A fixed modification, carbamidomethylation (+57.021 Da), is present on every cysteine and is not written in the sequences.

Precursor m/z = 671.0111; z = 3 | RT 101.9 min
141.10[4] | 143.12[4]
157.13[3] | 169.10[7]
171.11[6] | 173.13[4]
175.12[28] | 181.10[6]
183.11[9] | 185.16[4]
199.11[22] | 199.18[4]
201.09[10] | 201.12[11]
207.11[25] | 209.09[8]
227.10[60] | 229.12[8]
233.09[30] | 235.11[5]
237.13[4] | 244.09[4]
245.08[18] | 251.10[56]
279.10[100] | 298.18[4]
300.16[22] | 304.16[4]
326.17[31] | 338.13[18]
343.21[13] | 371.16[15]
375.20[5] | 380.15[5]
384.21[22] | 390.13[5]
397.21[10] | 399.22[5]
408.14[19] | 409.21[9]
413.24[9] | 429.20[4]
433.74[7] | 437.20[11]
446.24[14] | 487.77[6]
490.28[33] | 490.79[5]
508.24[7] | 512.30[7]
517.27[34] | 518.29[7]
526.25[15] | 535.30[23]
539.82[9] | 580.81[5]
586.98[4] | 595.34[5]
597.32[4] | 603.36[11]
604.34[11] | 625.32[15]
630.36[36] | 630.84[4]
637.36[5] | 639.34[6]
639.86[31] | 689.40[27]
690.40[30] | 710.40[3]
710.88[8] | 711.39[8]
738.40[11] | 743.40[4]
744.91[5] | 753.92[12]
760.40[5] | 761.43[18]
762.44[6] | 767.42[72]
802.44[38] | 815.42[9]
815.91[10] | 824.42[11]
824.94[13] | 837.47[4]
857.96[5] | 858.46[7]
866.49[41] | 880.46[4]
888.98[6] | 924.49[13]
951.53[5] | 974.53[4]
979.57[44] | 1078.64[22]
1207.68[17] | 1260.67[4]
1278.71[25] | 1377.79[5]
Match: YDEPEVAEVLVHLAAAER
Estimated probability: 0.99
Elemental formula: C89H139N23O30
Calculated monoisotopic mass: 2010.0058 Da
Explained intensity: 69%
Backbone bonds with an ion: 16 of 17
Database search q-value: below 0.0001
Source protein: Adventurous gliding motility protein (MXAN_2915, Q1D897)
Position in protein: 624-641
Fragment ions: y1 at 175.12, y2 at 304.16, y3 at 375.20, y4 at 446.24, y5 at 517.27, y6 at 630.36, y7 at 767.42, y7 2+ at 384.21, y8 at 866.49, y8 2+ at 433.74, y9 at 979.57, y10 at 1078.64, y10 2+ at 539.82, y11 at 1207.68, y11 2+ at 604.34, y12 at 1278.71, y12 2+ at 639.86, y13 at 1377.79, y13 2+ at 689.40, y14 2+ at 753.92, y15 2+ at 802.44, y15 3+ at 535.30, b2 at 279.10, b3 at 408.14, y11-H2O 2+ at 595.34, y14-H2O 2+ at 744.91, y16-H2O 2+ at 857.96, y16-NH3 2+ at 858.46, b3-H2O at 390.13, a2 at 251.10, a3 at 380.15, internal-VA-CO at 143.12, internal-VA at 171.11, internal-EP-CO at 199.11, internal-AE at 201.09, internal-EV-CO at 201.12, internal-EP-H2O at 209.09, internal-EP at 227.10, internal-EV at 229.12, internal-VH at 237.13, internal-DE at 245.08, internal-EVA at 300.16, internal-PEV at 326.17, internal-PEVA at 397.21, internal-VAEV at 399.22, internal-AEVL at 413.24, internal-EVAE at 429.20, internal-PEVAE at 526.25, internal-PEVAEV at 625.32
Likely interfering peptide: QNKEFIKELFPASDIYASLFPAR (4+, m/z 671.86): y3 at 343.21, y4 at 490.28, y5 at 603.36, y6 at 690.40, b6 at 760.40, y7 at 761.43, y8 at 924.49

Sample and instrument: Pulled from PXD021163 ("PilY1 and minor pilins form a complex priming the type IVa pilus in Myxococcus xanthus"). organism=Myxococcus xanthus DK 1622. Sample details: strain: DK1622 derivative. Protease for the digest: trypsin. Acquired on Q Exactive.